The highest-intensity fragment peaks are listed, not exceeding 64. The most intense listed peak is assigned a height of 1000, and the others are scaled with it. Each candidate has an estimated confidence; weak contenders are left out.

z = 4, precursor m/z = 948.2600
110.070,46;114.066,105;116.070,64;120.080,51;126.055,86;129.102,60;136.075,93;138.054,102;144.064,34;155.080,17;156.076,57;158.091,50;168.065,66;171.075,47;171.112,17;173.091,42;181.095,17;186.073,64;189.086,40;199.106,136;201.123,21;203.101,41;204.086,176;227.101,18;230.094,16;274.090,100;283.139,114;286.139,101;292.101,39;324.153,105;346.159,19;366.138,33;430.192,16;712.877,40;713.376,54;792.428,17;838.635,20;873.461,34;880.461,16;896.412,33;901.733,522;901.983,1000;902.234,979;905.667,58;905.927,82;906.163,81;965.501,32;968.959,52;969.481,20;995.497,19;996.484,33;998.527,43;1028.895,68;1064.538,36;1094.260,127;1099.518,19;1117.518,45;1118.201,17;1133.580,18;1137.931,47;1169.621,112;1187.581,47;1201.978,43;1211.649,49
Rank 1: NAPPEPVPPPRAAPAPTHVRSPQPPPPAPAPARDELP via the M+1 peak [tentative]
Labelled peaks:
ion	m/z
imm H	110.070
y1	116.070
a2	158.091
b3	283.139
y14(2+)	712.877
y14(2+) M+1	713.376
y35(4+)	901.733
y35(4+) M+1	901.983
y35(4+) M+2	902.234
y9	965.501
y32(3+)	1094.260
y34(3+)	1169.621
y35(3+)	1201.978

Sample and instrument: The analysed material came from Homo sapiens. Conditions of this sample: material: urine; clinical group: healthy; extract: endogenous peptide fraction (ultrafiltrate); fraction: fraction 7-9; method: LC-MS/MS, Q Exactive. Fragmentation used: HCD.